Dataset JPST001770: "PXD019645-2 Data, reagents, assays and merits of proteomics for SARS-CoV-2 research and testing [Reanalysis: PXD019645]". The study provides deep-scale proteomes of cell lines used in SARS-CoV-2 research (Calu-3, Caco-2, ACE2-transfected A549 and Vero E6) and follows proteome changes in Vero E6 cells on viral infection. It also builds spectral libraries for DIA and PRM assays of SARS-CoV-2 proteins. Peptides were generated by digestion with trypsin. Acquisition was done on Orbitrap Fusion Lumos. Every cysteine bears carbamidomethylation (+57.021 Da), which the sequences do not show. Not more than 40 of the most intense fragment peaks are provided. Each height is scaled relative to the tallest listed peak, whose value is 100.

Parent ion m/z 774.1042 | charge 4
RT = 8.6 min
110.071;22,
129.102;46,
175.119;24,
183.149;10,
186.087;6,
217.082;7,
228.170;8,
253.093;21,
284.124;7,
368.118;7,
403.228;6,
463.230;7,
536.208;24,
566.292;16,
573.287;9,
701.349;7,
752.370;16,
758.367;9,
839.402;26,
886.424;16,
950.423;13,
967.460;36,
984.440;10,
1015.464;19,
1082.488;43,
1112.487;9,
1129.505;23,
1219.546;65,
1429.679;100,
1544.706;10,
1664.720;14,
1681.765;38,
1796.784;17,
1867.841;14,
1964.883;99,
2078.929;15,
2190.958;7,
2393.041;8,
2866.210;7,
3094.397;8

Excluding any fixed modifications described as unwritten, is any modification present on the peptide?
No, none to report.

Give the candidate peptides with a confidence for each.
KVSEEQGQENPADHDPIHDQSWYLDR [confident, 99%]

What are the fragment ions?
175.119,y1
403.228,y3
566.292,y4
752.370,y5
839.402,y6
967.460,y7
1082.488,y8
1219.546,y9
1429.679,y11
1544.706,y12
1681.765,y13
1796.784,y14
1867.841,y15
1964.883,y16
2078.929,y17
2393.041,y20
2866.210,y24
228.170,b2
573.287,b5
701.349,b6
758.367,b7
886.424,b8
1015.464,b9
1129.505,b10
1664.720,b15
950.423,y7-NH3
2190.958,y18-NH3
1112.487,b10-NH3
186.087,int. QG
217.082,int. SE
253.093,int. DH
284.124,int. PAD
368.118,int. DHD
463.230,int. WYL
536.208,int. PADHD
110.071,immonium H

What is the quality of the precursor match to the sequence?
m/z calculated: 774.1038. Resulting error: +0.5 ppm.